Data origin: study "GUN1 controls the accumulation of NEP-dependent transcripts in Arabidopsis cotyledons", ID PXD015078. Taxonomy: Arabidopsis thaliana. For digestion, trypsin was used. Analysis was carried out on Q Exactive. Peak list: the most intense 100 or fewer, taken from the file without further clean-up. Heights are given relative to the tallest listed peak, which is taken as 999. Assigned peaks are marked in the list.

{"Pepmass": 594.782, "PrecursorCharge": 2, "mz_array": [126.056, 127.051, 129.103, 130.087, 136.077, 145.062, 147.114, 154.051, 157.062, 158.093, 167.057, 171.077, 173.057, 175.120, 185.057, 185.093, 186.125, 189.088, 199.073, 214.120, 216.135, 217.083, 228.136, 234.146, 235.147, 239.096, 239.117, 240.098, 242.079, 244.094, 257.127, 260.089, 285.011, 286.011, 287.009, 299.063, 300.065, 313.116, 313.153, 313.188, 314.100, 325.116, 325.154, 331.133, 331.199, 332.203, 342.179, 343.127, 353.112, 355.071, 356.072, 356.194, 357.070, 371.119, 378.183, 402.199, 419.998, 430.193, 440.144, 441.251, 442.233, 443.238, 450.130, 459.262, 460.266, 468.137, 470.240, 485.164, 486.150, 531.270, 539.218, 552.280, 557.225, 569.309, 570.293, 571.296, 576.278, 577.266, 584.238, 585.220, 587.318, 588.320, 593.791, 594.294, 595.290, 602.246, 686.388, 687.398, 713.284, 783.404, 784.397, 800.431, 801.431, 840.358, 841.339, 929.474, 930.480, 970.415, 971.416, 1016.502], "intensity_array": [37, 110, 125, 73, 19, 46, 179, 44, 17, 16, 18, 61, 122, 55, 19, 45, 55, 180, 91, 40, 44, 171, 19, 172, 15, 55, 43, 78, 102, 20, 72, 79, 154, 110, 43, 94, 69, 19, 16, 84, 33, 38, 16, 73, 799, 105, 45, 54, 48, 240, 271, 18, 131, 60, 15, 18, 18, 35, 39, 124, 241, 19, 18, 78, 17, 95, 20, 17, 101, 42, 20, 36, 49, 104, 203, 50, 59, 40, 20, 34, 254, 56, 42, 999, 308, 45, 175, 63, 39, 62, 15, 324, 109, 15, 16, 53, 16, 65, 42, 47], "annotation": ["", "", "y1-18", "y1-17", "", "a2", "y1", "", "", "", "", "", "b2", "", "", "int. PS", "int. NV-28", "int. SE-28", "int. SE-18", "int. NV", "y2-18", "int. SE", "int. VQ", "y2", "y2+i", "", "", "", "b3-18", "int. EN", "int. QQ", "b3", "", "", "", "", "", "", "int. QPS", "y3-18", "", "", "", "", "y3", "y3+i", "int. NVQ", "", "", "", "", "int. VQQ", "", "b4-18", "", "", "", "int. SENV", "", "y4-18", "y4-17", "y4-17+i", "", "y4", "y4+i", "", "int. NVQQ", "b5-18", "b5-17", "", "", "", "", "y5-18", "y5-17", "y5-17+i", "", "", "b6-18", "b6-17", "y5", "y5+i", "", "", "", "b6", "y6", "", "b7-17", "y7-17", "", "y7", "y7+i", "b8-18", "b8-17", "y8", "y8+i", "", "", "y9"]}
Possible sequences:
1. GDSENVQQPSK (prob. 99%)
PTMs: none | Elemental formula: C47H77N15O21 | Matched intensity: 56% | Observed mass: 1187.549 Da | Residues whose order the peaks leave open: G1-D2